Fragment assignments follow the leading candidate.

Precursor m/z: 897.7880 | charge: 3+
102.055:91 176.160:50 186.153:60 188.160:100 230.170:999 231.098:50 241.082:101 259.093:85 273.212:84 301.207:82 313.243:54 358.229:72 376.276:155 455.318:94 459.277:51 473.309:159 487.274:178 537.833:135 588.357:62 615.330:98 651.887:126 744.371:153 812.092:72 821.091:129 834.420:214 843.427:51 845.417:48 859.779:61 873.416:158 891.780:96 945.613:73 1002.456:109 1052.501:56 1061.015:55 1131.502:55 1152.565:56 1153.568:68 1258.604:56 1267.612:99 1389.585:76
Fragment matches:
231.10: y2 +PD
588.36: y3 +K(+229.16)
945.61: y4 +K(+229.16)
473.31: y4²⁺
537.83: y5²⁺ +E
651.89: y7²⁺ +VE
301.21: b1 +(+229.16)-A
358.23: b2 +G
487.27: b3 +E
615.33: b4 +Q
744.37: b5 +E
873.42: b6 +E
1002.46: b7 +E
1131.50: b8 +E
1389.59: b10 +EE
1052.50: b14²⁺
273.21: a1
459.28: a3
845.42: a6
891.78: parent-H2O³⁺
241.08: internal EE-H2O
259.09: internal EE
455.32: internal K(+229.16)P
102.06: Imm-E
230.17: tag ion
Possible sequences:
1) (+229.16)-AGEQEEEEEEVEEK(+229.16)K(+229.16)PD (high)
Modifications: a TMT 6/10/11-plex tag on the N-terminus, a TMT 6/10/11-plex tag on K14 and a TMT 6/10/11-plex tag on K15 | Theoretical neutral mass: 2690.3379 Da | Share of listed intensity explained: 72% | Bonds covered: 13 of 16 | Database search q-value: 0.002 | Protein match: Ryanodine receptor 1 (Ryr1, E9PZQ0) | Residues: 3681-3697 | Organism: Mus musculus | Neutral mass: 2690.342 Da | Cleavage: one end was not made by the enzyme | Residues whose order the peaks leave open: V11-E12, P16-D17

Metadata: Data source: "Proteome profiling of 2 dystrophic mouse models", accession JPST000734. The sample analysed here came from Mus musculus. The sample: strain: C57BL/6 background; material: tibialis anterior muscle; health: mixed: healthy and Duchenne muscular dystrophy models; time: 80 weeks of age; multiplexed genotypes: wild type, mdx, mdx52 (3 mice each); fraction: IEF fraction 17. Digestion was done with trypsin. For these measurements the instrument was Q Exactive and fragmentation was done by HCD.